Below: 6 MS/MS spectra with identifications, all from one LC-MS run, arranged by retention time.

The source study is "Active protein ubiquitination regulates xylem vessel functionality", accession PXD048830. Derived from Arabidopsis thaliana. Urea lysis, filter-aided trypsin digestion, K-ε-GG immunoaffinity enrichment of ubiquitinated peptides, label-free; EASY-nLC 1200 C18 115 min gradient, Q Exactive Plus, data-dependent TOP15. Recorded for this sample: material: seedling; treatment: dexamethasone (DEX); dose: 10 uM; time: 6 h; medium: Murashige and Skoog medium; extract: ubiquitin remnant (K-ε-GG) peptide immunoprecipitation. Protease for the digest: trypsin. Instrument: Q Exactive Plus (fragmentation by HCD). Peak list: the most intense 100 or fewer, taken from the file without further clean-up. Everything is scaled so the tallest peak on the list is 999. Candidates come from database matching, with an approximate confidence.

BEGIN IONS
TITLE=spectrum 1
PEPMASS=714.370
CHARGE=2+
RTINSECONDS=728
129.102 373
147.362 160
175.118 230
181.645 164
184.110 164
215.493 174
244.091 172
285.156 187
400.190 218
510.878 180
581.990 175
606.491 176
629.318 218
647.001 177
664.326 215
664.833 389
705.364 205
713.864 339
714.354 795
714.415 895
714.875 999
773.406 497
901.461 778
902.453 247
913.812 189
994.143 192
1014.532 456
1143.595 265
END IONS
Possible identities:
#1 VANELGAGNGK[GG]GAR, probability 99%
Cleavages seen: 7 of 13
Interpreted peaks: y1+ (175.118) | internal NE (244.091) | b3+ (285.156) | y12++ (629.318) | y13++ (664.833) | parent-H2O++ (705.364) | y7+ (773.406) | y9+ (901.461) | y10+ (1014.532) | y11+ (1143.595)

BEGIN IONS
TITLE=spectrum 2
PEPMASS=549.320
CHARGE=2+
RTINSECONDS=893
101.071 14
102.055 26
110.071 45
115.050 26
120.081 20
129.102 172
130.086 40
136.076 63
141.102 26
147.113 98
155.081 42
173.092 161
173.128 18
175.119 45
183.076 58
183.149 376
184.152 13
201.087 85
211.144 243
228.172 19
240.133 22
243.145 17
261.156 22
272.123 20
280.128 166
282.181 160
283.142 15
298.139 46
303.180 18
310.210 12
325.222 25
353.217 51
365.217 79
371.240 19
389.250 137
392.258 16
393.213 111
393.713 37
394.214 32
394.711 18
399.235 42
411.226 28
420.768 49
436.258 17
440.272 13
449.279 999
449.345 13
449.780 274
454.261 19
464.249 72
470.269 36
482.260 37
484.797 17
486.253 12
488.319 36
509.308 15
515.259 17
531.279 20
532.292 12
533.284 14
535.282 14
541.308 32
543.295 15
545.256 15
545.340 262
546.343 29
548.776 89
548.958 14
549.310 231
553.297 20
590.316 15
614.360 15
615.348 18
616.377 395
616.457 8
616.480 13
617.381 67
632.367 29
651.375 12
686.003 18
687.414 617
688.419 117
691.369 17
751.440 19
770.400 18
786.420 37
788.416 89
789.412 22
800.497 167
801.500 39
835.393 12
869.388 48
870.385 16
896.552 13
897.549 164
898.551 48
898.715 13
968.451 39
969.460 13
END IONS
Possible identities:
#1 EAPLAAGVK[GG]K, probability 99%
Cleavages seen: 9 of 9
Interpreted peaks: a1+ (102.055) | y1-H2O+ (129.102) | y1-NH3+ (130.086) | y1+ (147.113) | a2+ (173.092) | b2-H2O+ (183.076) | internal PL-CO (183.149) | internal PL-CO 13C (184.152) | b2+ (201.087) | internal PL (211.144) | b3-H2O+ (280.128) | internal APL (282.181) | b3+ (298.139) | internal APLA (353.217) | y2-H2O+ (371.240) | y2+ (389.250) | b4-H2O+ (393.213) | b4-H2O+ 13C (394.214) | internal GVK[GG] (399.235) | b4+ (411.226) | y8++ (449.279) | y8++ 13C (449.780) | b5-H2O+ (464.249) | internal AGVK[GG] (470.269) | b5+ (482.260) | y9++ (484.797) | y3+ (488.319) | internal PLAAGV (509.308) | b6-H2O+ (535.282) | y4+ (545.340) | y4+ 13C (546.343) | b6+ (553.297) | y5+ (616.377) | y5+ 13C (617.381) | y6+ (687.414) | y6+ 13C (688.419) | y7+ (800.497) | y7+ 13C (801.500) | y8+ (897.549) | y8+ 13C (898.551)

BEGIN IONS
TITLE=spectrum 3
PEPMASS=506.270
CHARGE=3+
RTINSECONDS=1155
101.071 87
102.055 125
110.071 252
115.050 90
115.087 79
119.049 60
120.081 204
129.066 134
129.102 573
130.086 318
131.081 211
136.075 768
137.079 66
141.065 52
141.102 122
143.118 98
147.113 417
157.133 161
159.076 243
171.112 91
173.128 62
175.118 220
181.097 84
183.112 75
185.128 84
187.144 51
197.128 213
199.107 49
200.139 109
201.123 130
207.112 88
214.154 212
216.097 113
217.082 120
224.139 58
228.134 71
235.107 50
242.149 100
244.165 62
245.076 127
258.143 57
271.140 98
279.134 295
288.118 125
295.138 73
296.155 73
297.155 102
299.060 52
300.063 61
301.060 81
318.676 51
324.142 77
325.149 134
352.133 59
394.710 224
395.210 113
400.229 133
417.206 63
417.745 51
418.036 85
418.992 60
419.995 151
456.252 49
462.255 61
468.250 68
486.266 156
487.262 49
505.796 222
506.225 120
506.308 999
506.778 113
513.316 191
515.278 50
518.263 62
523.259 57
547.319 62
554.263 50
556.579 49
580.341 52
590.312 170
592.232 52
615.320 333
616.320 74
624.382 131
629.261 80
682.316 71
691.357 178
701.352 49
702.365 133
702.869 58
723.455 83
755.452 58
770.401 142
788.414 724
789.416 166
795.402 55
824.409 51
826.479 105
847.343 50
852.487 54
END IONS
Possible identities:
#1 QIASSK[GG]PTGSEGLK, probability 90%
Cleavages seen: 5 of 13
Interpreted peaks: a1+ (101.071) | imm. E (102.055) | y1-H2O+ (129.102) | y1-NH3+ (130.086) | y1+ (147.113) | a2+ (214.154) | b2-H2O+ (224.139) | b2+ (242.149) | y5-H2O++ (258.143) | b3-NH3+ (296.155) | y8++ (394.710) | y8++ 13C (395.210) | internal SSK[GG] (417.206) | y5-H2O+ (515.278) | y6+ (590.312) | y7+ (691.357) | y8-H2O+ (770.401) | y8+ (788.414) | y8+ 13C (789.416)

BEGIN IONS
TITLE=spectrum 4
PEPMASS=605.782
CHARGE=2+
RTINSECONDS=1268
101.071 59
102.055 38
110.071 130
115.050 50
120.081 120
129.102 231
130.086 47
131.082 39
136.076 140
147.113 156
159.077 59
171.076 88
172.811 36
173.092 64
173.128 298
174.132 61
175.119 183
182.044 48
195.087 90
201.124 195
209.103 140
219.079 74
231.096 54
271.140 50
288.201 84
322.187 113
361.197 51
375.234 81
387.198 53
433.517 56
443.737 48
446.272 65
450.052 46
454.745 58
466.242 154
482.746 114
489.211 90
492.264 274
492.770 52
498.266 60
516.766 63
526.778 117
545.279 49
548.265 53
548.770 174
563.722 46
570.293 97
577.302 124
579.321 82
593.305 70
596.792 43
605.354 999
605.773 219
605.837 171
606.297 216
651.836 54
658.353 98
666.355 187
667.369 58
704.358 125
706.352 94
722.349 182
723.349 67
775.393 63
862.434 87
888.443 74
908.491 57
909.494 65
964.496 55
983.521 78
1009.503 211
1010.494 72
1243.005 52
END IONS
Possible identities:
#1 DMK[GG]EM[Oxidation]ASLR, probability 99%
Cleavages seen: 8 of 8
Interpreted peaks: imm. E (102.055) | y1+ (175.119) | a2+ (219.079) | y2+ (288.201) | y3+ (375.234) | y4+ (446.272) | y7++ (482.746) | b3+ (489.211) | y8++ (548.265) | y5+ (593.305) | y6-CH4SO+ (658.353) | y6+ (722.349) | y6+ 13C (723.349) | y7+ (964.496)

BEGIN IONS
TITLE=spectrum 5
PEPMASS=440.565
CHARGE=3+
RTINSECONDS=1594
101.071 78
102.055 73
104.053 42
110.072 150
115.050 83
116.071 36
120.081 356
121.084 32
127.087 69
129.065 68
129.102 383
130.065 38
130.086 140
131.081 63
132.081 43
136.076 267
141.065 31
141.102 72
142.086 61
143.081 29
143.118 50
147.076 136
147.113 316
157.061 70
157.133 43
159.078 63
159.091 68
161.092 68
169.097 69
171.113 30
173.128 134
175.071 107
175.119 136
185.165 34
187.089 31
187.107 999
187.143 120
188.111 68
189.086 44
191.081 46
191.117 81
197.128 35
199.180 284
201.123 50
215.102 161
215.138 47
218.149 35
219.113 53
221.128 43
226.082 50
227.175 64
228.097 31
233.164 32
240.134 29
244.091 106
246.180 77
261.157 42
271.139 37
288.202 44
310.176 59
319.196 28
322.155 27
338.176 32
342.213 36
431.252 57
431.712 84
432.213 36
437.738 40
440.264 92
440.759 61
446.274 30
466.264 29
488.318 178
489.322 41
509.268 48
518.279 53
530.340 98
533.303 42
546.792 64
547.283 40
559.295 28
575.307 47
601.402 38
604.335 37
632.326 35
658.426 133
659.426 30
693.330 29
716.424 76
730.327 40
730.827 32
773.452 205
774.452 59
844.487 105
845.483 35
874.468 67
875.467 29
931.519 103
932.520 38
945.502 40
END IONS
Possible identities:
#1 DVSSSADGLK[GG]VK, probability 99%
Cleavages seen: 9 of 11
Interpreted peaks: y1-H2O+ (129.102) | y1-NH3+ (130.086) | y1+ (147.113) | a2+ (187.107) | a2+ 13C (188.111) | b2+ (215.102) | internal ADG (244.091) | y2+ (246.180) | y8++ (466.264) | y3+ (488.318) | y3+ 13C (489.322) | y4+ (601.402) | y5+ (658.426) | y5+ 13C (659.426) | y6+ (773.452) | y6+ 13C (774.452) | y7+ (844.487) | y7+ 13C (845.483) | y8+ (931.519) | y8+ 13C (932.520)

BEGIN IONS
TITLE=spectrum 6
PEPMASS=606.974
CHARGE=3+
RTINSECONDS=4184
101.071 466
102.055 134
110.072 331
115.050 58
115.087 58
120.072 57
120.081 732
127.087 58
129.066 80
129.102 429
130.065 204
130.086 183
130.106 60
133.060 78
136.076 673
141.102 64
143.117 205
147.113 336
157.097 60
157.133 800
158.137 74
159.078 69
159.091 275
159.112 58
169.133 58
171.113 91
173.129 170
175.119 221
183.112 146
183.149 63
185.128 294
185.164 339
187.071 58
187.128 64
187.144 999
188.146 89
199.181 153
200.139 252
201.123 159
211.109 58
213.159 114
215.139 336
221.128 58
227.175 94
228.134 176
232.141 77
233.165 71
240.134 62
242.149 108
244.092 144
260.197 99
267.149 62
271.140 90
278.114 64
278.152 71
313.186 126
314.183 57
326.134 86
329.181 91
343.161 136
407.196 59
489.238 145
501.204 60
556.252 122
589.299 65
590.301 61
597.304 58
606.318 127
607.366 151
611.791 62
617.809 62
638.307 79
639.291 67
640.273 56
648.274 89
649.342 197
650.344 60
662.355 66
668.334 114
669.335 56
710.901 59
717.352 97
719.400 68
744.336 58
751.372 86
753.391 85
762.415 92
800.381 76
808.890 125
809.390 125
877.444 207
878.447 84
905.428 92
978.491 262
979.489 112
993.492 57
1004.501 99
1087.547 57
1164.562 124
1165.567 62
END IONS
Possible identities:
#1 AIQVDQWTDIK[GG]EMK, probability 99%
Cleavages seen: 9 of 13
Interpreted peaks: imm. Q (101.071) | imm. E (102.055) | y1-H2O+ (129.102) | y1-NH3+ (130.086) | y1-H2O+ 13C (130.106) | y1+ (147.113) | a2+ (157.133) | a2+ 13C (158.137) | imm. W (159.091) | b2+ (185.128) | y2+ (278.152) | b3+ (313.186) | internal QVD (343.161) | y3+ (407.196) | b6-NH3+ (638.307) | y5+ (762.415) | y12-H2O++ (808.890) | y12-H2O++ 13C (809.390) | y6+ (877.444) | y6+ 13C (878.447) | y7+ (978.491) | y7+ 13C (979.489) | y8+ (1164.562) | y8+ 13C (1165.567)